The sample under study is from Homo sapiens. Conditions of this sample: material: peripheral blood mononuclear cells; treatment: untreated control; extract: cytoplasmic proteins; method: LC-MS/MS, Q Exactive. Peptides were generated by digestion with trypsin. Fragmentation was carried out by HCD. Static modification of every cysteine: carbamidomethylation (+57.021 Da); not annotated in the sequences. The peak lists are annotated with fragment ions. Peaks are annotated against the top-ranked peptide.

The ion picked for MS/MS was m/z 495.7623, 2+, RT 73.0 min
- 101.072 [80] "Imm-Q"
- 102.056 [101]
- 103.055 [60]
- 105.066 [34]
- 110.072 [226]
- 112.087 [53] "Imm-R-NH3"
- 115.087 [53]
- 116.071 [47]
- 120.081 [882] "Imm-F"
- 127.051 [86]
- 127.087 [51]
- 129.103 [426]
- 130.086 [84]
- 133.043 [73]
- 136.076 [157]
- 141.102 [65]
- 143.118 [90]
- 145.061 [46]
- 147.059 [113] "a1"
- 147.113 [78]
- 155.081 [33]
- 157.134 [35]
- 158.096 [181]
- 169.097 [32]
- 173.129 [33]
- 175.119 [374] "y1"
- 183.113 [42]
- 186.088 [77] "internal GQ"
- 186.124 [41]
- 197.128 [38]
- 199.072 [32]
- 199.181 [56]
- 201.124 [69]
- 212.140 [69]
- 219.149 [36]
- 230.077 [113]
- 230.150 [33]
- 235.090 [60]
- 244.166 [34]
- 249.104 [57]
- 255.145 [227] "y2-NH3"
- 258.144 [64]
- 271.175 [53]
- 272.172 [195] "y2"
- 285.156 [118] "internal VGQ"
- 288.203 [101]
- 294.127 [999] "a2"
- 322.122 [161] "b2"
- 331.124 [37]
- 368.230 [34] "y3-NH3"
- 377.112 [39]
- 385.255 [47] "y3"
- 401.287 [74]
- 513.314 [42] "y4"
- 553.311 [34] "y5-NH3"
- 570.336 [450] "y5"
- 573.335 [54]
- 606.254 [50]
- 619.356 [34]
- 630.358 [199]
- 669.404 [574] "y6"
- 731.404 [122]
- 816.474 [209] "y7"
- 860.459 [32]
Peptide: [Carbamyl]-MFVGQIPR
How sure: 0.99
Other possibilities: none in contention
Mass error: -1.6 ppm; Order not shown by the fragments: none